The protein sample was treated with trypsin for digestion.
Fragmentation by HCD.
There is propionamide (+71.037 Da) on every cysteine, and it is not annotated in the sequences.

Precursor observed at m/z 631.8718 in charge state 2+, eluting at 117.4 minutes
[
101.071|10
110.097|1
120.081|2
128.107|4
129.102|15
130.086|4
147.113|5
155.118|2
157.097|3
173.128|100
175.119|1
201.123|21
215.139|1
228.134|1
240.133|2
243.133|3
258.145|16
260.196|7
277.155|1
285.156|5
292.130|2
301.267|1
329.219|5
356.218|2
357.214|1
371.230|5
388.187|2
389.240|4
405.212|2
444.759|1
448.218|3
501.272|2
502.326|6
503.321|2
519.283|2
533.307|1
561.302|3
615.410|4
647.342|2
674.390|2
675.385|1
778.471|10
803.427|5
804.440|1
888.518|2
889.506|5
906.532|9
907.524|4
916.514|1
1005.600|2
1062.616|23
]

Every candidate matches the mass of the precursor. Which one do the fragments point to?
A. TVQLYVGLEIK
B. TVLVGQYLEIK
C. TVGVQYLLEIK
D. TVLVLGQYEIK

Best fit: C
Per candidate, the matched b and y ions number 6 for A, 6 for B, 12 for C and 5 for D.

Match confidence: secure
Fragment matches: imm Q at 101.071, y1-18 at 129.102, y1-17 at 130.086, y1 at 147.113, int. VG at 157.097, a2 at 173.128, b2 at 201.123, int. LE-28 at 215.139, int. VQ at 228.134, b3-18 at 240.133, int. LE at 243.133, b3 at 258.145, y2 at 260.196, int. YL at 277.155, int. GVQ at 285.156, int. QY at 292.130, a4 at 329.219, int. LLE at 356.218, b4 at 357.214, y3-18 at 371.230, y3 at 389.240, int. QYL at 405.212, y7-18^2 at 444.759, int. GVQY at 448.218, y4 at 502.326, int. YLLE at 519.283, y5 at 615.410, y6 at 778.471, y7-18 at 888.518, y7-17 at 889.506, y7 at 906.532, y8 at 1005.600, y9 at 1062.616